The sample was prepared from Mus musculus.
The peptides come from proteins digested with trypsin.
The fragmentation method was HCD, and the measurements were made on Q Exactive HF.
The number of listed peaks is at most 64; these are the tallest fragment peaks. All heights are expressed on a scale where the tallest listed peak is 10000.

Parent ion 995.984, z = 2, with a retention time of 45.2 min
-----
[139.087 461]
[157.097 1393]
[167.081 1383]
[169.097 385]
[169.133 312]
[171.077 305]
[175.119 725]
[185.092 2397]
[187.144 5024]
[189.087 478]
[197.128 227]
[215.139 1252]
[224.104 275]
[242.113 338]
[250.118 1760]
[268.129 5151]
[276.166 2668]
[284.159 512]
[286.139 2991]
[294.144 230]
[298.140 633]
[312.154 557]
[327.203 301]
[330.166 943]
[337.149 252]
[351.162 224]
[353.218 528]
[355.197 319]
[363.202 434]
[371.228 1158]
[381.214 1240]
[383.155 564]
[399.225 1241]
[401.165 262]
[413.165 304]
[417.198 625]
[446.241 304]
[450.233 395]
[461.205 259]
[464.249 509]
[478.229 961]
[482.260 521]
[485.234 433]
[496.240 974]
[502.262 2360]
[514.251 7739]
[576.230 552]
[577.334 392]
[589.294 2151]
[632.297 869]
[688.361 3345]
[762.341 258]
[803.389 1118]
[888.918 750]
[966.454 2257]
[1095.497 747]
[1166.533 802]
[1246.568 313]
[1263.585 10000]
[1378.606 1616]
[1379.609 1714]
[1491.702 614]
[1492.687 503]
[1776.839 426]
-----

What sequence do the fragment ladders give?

A precursor at m/z 995.984 with charge 2+ means a neutral mass of 1989.953 Da.

y ladder, read from the C-terminal end, beginning with water plus a proton (19.018):
y1 175.119: +156.101 = R
y2 276.166: +101.047 = T
y4 502.262: +226.096 = a gap that fits E + P (order open)
y5 589.294: +87.032 = S
y6 688.361: +99.067 = V
y7 803.389: +115.028 = D
y8 966.454: +163.065 = Y
y9 1095.497: +129.043 = E
y10 1166.533: +71.036 = A
y11 1263.585: +97.052 = P
y12 1378.606: +115.021 = D
y13 1491.702: +113.096 = L/I
y(n) 1776.839: +285.137 = a gap that fits E + R, or V + W (order open)
MH+ exceeds the last y ion by 214.12, corresponding to a gap that fits L/I + T (order open)

We read the b series from the N-terminus, starting from a proton (1.007):
b2 215.139: +214.132 = a gap that fits L/I + T (order open)
b4 399.225: +184.086 = a gap that fits P + S (order open)

b 399.225 plus y 1491.702 differs from the neutral mass plus two protons by 101.04 = T

Combined: {214.132}{184.086}TLDPAEYDVS{226.096}TR. These steps give only the mass of each gap. L is written for L/I.

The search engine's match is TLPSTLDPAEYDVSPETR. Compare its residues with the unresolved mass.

TL weighs 214.132, for the gap of 214.132.
PS weighs 184.085, for the gap of 184.086.
PE weighs 226.095, for the gap of 226.096.
Total: 1989.953 Da calculated, 1989.953 Da from the precursor.

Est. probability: 99%
Assigned peaks:
157.097,internal PS-CO
167.081,internal PS-H2O
169.097,internal PA
171.077,internal ST-H2O
175.119,y1
185.092,internal PS
187.144,a2
189.087,internal ST
197.128,b2-H2O
215.139,b2
268.129,internal PST-H2O
276.166,y2
284.159,internal VSP
286.139,internal PST
298.140,internal PAE
312.154,internal TLD-H2O
330.166,internal TLD
371.228,a4
381.214,b4-H2O
399.225,b4
413.165,internal DPAE
417.198,internal STLD
461.205,internal PAEY
482.260,b5-H2O
485.234,y4-NH3
502.262,y4
514.251,internal PSTLD
576.230,internal PAEYD
589.294,y5
632.297,y11^2
688.361,y6
803.389,y7
888.918,y16^2
966.454,y8
1095.497,y9
1166.533,y10
1246.568,y11-NH3
1263.585,y11
1378.606,y12
1379.609,y12 13C
1491.702,y13
1776.839,y16